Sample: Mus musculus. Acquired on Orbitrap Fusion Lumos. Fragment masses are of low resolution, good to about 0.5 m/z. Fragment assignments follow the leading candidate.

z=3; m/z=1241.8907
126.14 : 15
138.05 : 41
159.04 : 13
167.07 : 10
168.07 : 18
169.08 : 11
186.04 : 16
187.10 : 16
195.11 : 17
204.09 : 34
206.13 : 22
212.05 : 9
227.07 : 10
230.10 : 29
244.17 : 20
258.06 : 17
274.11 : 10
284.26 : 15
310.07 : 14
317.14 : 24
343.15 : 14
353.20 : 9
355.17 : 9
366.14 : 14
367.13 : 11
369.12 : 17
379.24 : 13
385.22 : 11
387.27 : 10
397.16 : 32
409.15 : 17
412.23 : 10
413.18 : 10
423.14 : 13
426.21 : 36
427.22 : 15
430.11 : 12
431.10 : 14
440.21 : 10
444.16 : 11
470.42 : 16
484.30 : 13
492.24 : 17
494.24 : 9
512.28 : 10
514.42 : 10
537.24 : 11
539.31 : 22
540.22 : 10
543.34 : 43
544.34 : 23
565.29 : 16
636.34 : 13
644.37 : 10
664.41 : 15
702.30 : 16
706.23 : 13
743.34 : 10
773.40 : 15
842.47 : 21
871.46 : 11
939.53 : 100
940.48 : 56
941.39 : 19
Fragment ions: none
Suggested sequence: unidentified